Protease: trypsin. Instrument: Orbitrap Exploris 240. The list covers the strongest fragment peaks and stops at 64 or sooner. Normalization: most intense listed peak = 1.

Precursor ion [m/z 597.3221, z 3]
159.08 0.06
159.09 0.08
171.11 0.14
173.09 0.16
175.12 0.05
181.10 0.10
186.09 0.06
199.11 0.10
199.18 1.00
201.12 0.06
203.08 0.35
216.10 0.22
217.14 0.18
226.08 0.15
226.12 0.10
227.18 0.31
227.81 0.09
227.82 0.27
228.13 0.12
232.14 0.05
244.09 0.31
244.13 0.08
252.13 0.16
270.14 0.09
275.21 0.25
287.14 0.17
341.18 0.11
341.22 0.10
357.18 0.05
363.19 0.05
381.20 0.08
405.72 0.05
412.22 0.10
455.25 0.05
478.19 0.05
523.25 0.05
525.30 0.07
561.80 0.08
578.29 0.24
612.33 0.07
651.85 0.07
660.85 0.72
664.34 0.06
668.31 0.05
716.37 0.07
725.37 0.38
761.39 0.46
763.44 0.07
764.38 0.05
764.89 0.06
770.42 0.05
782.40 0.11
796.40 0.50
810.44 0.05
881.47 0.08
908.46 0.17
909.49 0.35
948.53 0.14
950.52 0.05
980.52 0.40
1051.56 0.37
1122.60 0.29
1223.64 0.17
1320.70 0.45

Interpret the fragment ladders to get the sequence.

At charge 3+, a precursor m/z of 597.3221 gives a neutral mass of 1788.944 Da.

y-ion ladder, read starting at the C-terminus, from H2O plus a proton (19.018):
y2 275.21: +256.19 = maybe K + K
y ion 578.29: +303.08 = a stretch of undetermined residues
y ion 725.37: +147.08 = F
y ion 796.40: +71.03 = A
y ion 909.49: +113.09 = L/I
y ion 980.52: +71.03 = A
y ion 1051.56: +71.04 = A
y ion 1122.60: +71.04 = A
y ion 1223.64: +101.04 = T
y ion 1320.70: +97.06 = P
Gap from the last y ion to MH+: 469.25 = a stretch of undetermined residues

From the N-terminus, the b series, with one proton (1.007) as its origin:
b2 227.18: +226.17 = maybe L/I + L/I
b3 341.22: +114.04 = N
b ion 810.44: +469.22 = a stretch of undetermined residues
b ion 881.47: +71.03 = A

Given the precursor mass, the b ion at 341.22 and the y ion at 1320.70 break bonds that are 129.04 apart: E

Reading, N- to C-terminus: (226.17 Da)NEPTAAALAF(303.08 Da)(256.19 Da) (unresolved stretches are given as masses). Each L may be isoleucine.

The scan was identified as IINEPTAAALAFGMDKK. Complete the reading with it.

The gap of 226.17 is II, calculated 226.168.
The gap of 303.08 is GMD, calculated 303.089.
The gap of 256.19 is KK, calculated 256.190.
Calculated mass 1788.944 Da; observed 1788.944 Da.

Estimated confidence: very high, 99%
Matched peaks:
275.21,y2
578.29,y5
725.37,y6
363.19,y6 2+
796.40,y7
909.49,y8
455.25,y8 2+
980.52,y9
1051.56,y10
1122.60,y11
561.80,y11 2+
1223.64,y12
612.33,y12 2+
1320.70,y13
660.85,y13 2+
782.40,y15 2+
227.18,b2
341.22,b3
810.44,b8
881.47,b9
252.13,y4-H2O 2+
651.85,y13-H2O 2+
716.37,y14-H2O 2+
199.18,a2
171.11,internal PT-CO
173.09,internal TA
181.10,internal PT-H2O
199.11,internal PT
216.10,internal NE-CO
226.08,internal NE-H2O
228.13,internal IN
244.09,internal NE
244.13,internal DK
270.14,internal PTA
341.18,internal PTAA
357.18,internal INE
412.22,internal PTAAA
525.30,internal PTAAAL